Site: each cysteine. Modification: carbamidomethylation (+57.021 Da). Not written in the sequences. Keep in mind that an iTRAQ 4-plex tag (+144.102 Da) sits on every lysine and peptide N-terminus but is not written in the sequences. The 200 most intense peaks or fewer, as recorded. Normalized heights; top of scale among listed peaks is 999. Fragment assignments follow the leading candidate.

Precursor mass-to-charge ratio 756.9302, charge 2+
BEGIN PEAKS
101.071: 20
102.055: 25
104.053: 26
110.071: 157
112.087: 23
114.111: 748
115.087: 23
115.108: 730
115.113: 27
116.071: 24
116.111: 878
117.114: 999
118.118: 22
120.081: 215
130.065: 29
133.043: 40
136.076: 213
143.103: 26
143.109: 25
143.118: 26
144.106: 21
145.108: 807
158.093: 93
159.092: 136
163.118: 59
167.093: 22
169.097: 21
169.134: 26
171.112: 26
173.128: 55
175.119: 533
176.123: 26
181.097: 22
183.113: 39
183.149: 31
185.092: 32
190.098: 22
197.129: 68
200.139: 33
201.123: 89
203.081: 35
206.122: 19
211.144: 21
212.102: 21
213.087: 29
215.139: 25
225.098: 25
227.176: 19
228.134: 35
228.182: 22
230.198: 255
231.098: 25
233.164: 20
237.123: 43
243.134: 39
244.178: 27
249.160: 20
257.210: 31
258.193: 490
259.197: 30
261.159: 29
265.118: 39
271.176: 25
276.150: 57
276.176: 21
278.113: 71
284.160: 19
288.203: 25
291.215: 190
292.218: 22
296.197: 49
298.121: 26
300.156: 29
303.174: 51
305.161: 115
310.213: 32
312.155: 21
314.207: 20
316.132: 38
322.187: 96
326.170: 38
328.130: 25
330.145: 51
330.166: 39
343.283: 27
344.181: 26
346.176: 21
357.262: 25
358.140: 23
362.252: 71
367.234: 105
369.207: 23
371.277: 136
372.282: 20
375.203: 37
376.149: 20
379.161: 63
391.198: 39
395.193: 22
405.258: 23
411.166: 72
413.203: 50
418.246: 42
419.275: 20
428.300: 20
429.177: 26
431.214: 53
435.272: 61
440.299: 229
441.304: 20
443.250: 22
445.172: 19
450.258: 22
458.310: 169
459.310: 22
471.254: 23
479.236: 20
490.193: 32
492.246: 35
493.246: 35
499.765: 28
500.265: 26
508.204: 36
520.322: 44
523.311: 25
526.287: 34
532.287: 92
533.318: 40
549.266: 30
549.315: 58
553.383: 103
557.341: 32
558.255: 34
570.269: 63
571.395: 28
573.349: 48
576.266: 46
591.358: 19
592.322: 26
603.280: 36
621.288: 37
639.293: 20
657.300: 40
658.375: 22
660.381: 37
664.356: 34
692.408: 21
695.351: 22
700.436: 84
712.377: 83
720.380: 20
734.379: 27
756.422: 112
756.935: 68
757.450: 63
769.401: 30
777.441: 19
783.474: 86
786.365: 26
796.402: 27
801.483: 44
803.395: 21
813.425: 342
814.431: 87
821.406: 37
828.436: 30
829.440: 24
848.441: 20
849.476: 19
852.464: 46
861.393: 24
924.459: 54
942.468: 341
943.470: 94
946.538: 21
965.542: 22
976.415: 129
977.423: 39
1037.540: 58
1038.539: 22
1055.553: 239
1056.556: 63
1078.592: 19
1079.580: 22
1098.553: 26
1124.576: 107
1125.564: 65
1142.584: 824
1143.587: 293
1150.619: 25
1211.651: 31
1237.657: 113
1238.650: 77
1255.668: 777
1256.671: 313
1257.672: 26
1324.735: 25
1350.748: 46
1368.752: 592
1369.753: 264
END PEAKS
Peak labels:
175.119,y1 +R
322.187,y2 +F
435.272,y3 +L
549.315,y4 +N
712.377,y5 +Y
813.425,y6 +T
942.468,y7 +E
1055.553,y8 +L
1142.584,y9 +S
1255.668,y10 +I
258.193,b1 +I
371.277,b2 +I
458.310,b3 +S
571.395,b4 +L
700.436,b5 +E
801.483,b6 +T
1078.592,b8 +YN
158.093,y1-NH3
305.161,y2-NH3
418.246,y3-NH3
532.287,y4-NH3
695.351,y5-NH3
796.402,y6-NH3
924.459,y7-H2O
1037.540,y8-H2O
1124.576,y9-H2O
1125.564,y9-NH3
1237.657,y10-H2O
440.299,b3-H2O
553.383,b4-H2O
783.474,b6-H2O
946.538,b7-H2O
230.198,a1
343.283,a2
756.935,prec^2
173.128,internal-IS-CO
183.113,internal-IS-H2O
200.139,internal-NL-CO
201.123,internal-IS
213.087,internal-ET-H2O
215.139,internal-LE-CO
228.134,internal-NL
231.098,internal-ET
233.164,internal-LF-CO
237.123,internal-TY-CO
243.134,internal-LE
261.159,internal-LF
265.118,internal-TY
278.113,internal-YN
296.197,internal-ISL-H2O
312.155,internal-SLE-H2O
314.207,internal-ISL
326.170,internal-LET-H2O
330.166,internal-SLE
344.181,internal-LET
375.203,internal-NLF
379.161,internal-TYN
391.198,internal-YNL
431.214,internal-SLET
443.250,internal-ISLE
492.246,internal-TYNL
508.204,internal-ETYN
102.055,Imm-E
112.087,Imm-R-NH3
120.081,Imm-F
136.076,Imm-Y
145.108,tag ion
114.111,reporter
115.108,reporter
115.113,reporter
116.111,reporter
117.114,reporter
118.118,reporter isotope
176.123,y1 isotope
259.197,b1 isotope
372.282,b2 isotope
441.304,b3-H2O isotope
459.310,b3 isotope
814.431,y6 isotope
943.470,y7 isotope
1038.539,y8-H2O isotope
1056.556,y8 isotope
1143.587,y9 isotope
1238.650,y10-H2O isotope
1256.671,y10 isotope
1257.672,y10 2nd isotope
Peptide call: IISLETYNLFR
Certainty: almost certain, 99%
Alternatives: nothing close
Monoisotopic mass: 1511.8470 Da | Precursor error: -0.7 ppm | Share of listed intensity explained: 72% | Cleavages seen: 10 of 10 | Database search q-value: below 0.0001 | Protein's organism: Mus musculus | Precursor neutral mass: 1511.846 Da | Order not fixed by the main ion series: none

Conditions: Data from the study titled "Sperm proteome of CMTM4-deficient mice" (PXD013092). Taxon: Mus musculus. Experimental condition: material: sperm; itraq mix: Cmtm4 knockout and wild type. Proteolytic enzyme: trypsin. MS/MS acquired on Q Exactive.